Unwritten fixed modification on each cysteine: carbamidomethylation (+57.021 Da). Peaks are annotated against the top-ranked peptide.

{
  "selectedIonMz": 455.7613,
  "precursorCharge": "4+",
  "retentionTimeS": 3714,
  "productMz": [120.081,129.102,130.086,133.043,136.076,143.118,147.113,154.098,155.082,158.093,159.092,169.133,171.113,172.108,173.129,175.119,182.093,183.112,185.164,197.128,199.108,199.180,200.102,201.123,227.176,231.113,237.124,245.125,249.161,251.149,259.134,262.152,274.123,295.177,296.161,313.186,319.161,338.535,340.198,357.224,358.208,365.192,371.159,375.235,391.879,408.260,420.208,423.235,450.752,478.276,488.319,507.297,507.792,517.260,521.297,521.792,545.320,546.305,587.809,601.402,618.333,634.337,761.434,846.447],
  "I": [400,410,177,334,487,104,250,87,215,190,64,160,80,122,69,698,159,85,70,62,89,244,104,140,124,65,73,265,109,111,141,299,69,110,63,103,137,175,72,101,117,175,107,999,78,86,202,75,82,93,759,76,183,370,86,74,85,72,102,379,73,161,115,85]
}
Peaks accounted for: 133.043 -> imm C(cam) | 155.082 -> int(GP) | 158.093 -> y1-NH3 | 169.133 -> int(PV-CO) | 172.108 -> a2 | 173.129 -> int(LS-CO) | 175.119 -> y1 | 182.093 -> b2-H2O | 183.112 -> int(LS-H2O) | 197.128 -> int(PV) | 199.180 -> int(LL-CO) | 200.102 -> b2 | 201.123 -> int(LS) | 227.176 -> int(LL) | 245.125 -> y2-NH3 | 251.149 -> int(LH) | 262.152 -> y2 | 274.123 -> int(CL) | 295.177 -> b3-H2O | 296.161 -> b3-NH3 | 313.186 -> b3 | 357.224 -> y3-H2O | 358.208 -> y3-NH3 | 375.235 -> y3 | 408.260 -> b4-H2O | 423.235 -> b8-H2O++ | 488.319 -> y4 | 507.792 -> y9++ | 521.297 -> b10-H2O++ | 521.792 -> b10-NH3++ | 545.320 -> b5-H2O | 546.305 -> b5-NH3 | 601.402 -> y5 | 761.434 -> y6 | 846.447 -> b8-NH3
Matches:
* QALLHKDGPVCLILSR (confidence 99%)
Mods: only the fixed ones
Calculated mass: 1819.0138 Da
Error: +1.2 ppm
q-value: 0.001
Taxon: Treponema denticola
Precursor neutral mass: 1819.016 Da

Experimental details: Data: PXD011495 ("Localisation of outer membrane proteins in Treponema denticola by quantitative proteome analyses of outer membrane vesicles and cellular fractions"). Taxon: Treponema denticola ATCC 35405. Experimental condition: strain: ATCC 35405. The sample was digested using trypsin. Instrument: Q Exactive.